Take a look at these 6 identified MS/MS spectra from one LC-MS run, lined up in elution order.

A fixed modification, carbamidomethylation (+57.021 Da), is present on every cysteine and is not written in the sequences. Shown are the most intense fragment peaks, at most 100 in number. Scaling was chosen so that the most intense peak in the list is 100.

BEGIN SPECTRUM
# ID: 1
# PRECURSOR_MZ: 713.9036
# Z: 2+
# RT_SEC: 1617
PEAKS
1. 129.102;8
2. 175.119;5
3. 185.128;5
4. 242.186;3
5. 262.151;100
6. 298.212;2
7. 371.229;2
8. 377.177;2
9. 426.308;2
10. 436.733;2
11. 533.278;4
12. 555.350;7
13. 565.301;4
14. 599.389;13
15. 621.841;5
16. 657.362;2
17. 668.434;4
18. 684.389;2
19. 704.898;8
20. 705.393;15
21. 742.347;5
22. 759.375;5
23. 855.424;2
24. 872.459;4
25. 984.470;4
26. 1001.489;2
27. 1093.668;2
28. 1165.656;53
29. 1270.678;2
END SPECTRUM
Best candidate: IAIKEIPERDSR (prob. 99%)
Neutral mass: 1425.793 Da
Stretches of unproven order: P7-E8
Marked peaks: 262.151 is y2 | 1165.656 is b10 | 705.393 is prec-17^2+ | 704.898 is prec-18^2+ | 555.350 is b5 | 759.375 is y6 | 175.119 is y1 | 742.347 is y6-17 | 185.128 is b2 | 621.841 is y10^2+ | 668.434 is b6 | 872.459 is y7 | 565.301 is y9^2+ | 984.470 is y8-17 | 533.278 is y4 | 242.186 is int IK | 657.362 is y11^2+ | 436.733 is y7^2+ | 377.177 is y3 | 855.424 is y7-17 | 371.229 is int IKE | 426.308 is b4 | 298.212 is b3

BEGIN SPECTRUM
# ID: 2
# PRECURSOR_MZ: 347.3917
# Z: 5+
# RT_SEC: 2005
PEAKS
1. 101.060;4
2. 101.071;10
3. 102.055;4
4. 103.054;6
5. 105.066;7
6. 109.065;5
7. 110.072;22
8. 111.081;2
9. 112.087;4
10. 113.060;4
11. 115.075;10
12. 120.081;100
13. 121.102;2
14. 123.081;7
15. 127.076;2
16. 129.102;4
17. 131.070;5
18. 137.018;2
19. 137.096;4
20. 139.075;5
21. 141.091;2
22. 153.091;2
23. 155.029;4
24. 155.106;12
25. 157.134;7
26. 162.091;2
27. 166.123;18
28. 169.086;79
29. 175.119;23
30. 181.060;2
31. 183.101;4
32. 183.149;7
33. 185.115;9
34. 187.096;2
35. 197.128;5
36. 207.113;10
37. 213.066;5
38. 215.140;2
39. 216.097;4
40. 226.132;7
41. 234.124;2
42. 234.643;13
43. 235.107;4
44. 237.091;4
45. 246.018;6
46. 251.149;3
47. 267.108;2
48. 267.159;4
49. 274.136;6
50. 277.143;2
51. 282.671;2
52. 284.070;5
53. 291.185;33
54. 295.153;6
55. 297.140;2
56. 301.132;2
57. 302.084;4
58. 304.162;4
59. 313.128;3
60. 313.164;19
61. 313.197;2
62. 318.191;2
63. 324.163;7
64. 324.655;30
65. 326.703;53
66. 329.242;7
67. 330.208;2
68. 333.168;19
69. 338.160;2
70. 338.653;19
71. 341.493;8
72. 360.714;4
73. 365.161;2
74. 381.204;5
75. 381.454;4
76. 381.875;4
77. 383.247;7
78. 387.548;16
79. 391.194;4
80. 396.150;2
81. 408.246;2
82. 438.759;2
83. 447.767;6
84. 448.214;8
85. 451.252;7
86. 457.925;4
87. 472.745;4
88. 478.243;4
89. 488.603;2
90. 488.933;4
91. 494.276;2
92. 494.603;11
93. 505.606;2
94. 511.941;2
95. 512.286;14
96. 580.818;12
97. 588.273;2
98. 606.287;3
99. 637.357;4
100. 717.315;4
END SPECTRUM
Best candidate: FSQPLHEEIALHRR (prob. 99%)
Neutral mass: 1731.922 Da
Stretches of unproven order: F1-S2, Q3-P4, H12-R13
Marked peaks: 120.081 is Imm-F | 326.703 is y5^2+ | 291.185 is y4^2+ | 175.119 is y1 | 110.072 is Imm-H | 387.548 is y9^3+ | 512.286 is y8^2+ | 234.643 is y3^2+ | 580.818 is y9^2+ | 207.113 is a2 | 101.071 is Imm-Q | 226.132 is y3-17^2+ | 451.252 is y3-17 | 383.247 is y6^2+ | 447.767 is y7^2+ | 637.357 is y10^2+ | 235.107 is b2 | 112.087 is Imm-R-17 | 216.097 is int SQ | 102.055 is Imm-E | 251.149 is int LH | 606.287 is int PLHEE | 318.191 is y5-17^2+ | 438.759 is y7-18^2+ | 396.150 is int HEE | 282.671 is y4-17^2+ | 267.108 is int HE

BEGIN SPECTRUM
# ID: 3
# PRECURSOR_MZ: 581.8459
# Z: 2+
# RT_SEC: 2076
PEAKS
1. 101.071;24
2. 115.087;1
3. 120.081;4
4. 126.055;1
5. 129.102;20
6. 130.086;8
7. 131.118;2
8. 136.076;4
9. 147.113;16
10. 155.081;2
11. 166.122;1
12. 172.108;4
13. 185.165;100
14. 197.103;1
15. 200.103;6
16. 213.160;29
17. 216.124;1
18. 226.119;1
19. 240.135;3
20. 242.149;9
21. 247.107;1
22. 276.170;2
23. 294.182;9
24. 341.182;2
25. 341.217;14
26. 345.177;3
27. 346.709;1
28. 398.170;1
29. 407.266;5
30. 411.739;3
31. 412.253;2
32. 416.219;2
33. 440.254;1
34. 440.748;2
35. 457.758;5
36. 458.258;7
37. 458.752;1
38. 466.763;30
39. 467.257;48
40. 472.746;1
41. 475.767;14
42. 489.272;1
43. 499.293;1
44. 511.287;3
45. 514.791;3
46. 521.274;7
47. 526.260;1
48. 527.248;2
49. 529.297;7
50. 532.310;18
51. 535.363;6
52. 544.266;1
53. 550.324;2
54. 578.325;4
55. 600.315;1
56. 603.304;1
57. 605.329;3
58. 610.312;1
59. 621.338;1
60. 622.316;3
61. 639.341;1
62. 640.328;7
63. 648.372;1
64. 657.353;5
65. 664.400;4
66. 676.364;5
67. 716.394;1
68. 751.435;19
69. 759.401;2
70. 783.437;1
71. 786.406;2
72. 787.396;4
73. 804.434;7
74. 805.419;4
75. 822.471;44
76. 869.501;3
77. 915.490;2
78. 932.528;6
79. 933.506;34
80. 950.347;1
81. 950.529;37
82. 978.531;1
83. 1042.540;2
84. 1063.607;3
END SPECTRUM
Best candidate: VIQASEKLFK (prob. 99%)
Neutral mass: 1161.677 Da
Stretches of unproven order: none
Marked peaks: 185.165 is a2 | 467.257 is y8-17^2+ | 822.471 is y7 | 950.529 is y8 | 933.506 is y8-17 | 466.763 is y8-18^2+ | 213.160 is b2 | 101.071 is Imm-Q | 129.102 is y1-18 | 751.435 is y6 | 532.310 is y9^2+ | 147.113 is y1 | 475.767 is y8^2+ | 341.217 is b3 | 294.182 is y2 | 242.149 is int IQ | 130.086 is y1-17 | 458.258 is int SEKL | 932.528 is y8-18 | 200.103 is int QA | 535.363 is y4 | 407.266 is y3 | 172.108 is int QA-28 | 120.081 is Imm-F | 664.400 is y5 | 869.501 is b8 | 1063.607 is y9 | 411.739 is y7^2+ | 345.177 is int SEK | 276.170 is y2-18 | 412.253 is b4 | 499.293 is b5 | 610.312 is b6-18

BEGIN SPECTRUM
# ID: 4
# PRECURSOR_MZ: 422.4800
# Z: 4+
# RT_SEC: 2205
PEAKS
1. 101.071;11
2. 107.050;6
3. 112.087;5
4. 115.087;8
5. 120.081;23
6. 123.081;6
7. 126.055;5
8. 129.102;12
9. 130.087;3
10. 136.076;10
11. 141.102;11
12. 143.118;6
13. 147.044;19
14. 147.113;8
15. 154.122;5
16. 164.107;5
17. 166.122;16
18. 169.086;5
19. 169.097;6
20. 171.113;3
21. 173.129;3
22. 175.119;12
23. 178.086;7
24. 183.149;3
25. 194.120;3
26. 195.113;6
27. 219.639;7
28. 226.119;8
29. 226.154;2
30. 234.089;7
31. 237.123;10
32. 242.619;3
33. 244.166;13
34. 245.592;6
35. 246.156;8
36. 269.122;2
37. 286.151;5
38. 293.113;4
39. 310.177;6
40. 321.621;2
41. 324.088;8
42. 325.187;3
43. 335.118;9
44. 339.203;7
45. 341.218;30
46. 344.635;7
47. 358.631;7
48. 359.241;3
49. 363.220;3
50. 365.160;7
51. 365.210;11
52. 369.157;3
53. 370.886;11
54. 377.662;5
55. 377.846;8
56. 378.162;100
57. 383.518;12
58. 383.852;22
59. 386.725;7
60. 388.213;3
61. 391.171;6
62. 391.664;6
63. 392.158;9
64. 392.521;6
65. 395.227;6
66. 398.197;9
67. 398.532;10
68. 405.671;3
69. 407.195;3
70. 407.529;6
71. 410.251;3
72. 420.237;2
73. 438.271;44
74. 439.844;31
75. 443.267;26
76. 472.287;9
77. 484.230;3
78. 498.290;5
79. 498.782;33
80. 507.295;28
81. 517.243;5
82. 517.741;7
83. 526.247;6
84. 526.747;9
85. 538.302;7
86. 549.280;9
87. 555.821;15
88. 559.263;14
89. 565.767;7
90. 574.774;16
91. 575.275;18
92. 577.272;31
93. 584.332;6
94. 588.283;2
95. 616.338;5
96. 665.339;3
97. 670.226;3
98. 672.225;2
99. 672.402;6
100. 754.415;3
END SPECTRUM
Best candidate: ERFSGPQLRQELAR (prob. 90%)
Neutral mass: 1685.891 Da
Stretches of unproven order: E1-R2, F3-S4, Q10-E11
Marked peaks: 498.782 is y8-17^2+ | 577.272 is b5 | 507.295 is y8^2+ | 443.267 is y7^2+ | 120.081 is Imm-F | 555.821 is y9^2+ | 559.263 is b5-18 | 175.119 is y1 | 101.071 is Imm-Q | 370.886 is y9^3+ | 549.280 is a5 | 246.156 is y2 | 339.203 is int PQL | 386.725 is y6^2+ | 584.332 is y10^2+ | 616.338 is y5 | 498.290 is y8-18^2+ | 112.087 is Imm-R-17 | 286.151 is b2 | 359.241 is y3 | 269.122 is b2-17

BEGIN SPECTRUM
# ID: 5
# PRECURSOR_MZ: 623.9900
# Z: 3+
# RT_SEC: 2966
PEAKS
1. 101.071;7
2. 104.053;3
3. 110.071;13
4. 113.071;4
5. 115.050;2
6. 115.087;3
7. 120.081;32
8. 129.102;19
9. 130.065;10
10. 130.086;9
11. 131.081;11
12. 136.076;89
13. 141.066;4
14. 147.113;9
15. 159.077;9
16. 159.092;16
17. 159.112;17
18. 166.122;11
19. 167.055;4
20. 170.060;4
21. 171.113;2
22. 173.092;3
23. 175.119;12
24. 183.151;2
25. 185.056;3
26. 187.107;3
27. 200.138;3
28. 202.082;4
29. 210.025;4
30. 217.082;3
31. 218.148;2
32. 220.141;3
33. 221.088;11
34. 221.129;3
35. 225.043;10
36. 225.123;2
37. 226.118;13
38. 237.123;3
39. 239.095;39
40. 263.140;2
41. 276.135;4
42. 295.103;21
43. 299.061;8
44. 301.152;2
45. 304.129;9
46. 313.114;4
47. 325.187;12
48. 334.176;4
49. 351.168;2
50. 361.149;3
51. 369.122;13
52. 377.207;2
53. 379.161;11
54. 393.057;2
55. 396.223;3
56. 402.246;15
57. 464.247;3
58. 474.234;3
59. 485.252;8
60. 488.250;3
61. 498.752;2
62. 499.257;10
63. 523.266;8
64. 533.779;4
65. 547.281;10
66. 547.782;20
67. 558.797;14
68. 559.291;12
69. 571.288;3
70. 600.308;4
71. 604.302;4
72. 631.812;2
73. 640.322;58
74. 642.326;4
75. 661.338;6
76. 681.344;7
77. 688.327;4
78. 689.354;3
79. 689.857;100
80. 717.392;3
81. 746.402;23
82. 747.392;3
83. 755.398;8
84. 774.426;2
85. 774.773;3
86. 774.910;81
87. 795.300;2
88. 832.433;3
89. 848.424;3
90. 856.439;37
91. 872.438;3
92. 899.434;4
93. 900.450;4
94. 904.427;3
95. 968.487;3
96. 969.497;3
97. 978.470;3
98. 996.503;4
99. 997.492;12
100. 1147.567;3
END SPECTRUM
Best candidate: GTYGIVYAGRDLSN(deam)QVR (prob. 98%)
Neutral mass: 1868.948 Da
Stretches of unproven order: G1-T2, G9-D11, S13-N14, Q15-V16
Marked peaks: 689.857 is y12^2+ | 136.076 is Imm-Y | 774.910 is y14^2+ | 640.322 is y11^2+ | 856.439 is y15^2+ | 746.402 is y13^2+ | 402.246 is y3 | 558.797 is y10^2+ | 175.119 is y1 | 379.161 is b4 | 131.081 is a2 | 159.077 is b2 | 304.129 is b3-18 | 523.266 is y9^2+ | 101.071 is Imm-Q | 681.344 is y12-17^2+ | 334.176 is int YGI | 141.066 is b2-18 | 604.302 is y5 | 474.234 is b5-18 | 361.149 is b4-18 | 717.392 is y6 | 848.424 is b16^2+ | 171.113 is int GI | 631.812 is y11-17^2+ | 263.140 is int VY | 351.168 is a4

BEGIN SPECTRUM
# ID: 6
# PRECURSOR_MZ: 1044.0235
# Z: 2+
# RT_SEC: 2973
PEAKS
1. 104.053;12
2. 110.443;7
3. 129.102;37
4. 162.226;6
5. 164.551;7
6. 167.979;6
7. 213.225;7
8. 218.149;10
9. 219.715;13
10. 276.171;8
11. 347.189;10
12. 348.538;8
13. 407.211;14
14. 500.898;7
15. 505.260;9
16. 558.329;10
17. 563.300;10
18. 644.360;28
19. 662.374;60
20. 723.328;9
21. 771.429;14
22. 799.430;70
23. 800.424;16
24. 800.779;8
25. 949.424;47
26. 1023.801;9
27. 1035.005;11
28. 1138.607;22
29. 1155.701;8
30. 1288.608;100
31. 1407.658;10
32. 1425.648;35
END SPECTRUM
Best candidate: VGMFKVHPEIPESMSAEAK (prob. 90%)
Neutral mass: 2086.032 Da
Stretches of unproven order: V1-K5, P8-I10, P11-E12, S13-M14, S15-A16, A18-K19
Marked peaks: 1288.608 is y12 | 799.430 is b7 | 662.374 is b6 | 949.424 is y9 | 129.102 is a2 | 1425.648 is y13 | 644.360 is b6-18 | 1138.607 is b10 | 407.211 is int MFK | 771.429 is a7 | 104.053 is Imm-M | 1035.005 is prec-18^2+ | 1407.658 is y13-18 | 563.300 is b5 | 347.189 is y3 | 218.149 is y2 | 723.328 is y7 | 505.260 is y5 | 276.171 is int FK

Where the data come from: The material is from Homo sapiens. Digestion enzyme: trypsin. Fragmentation method: HCD.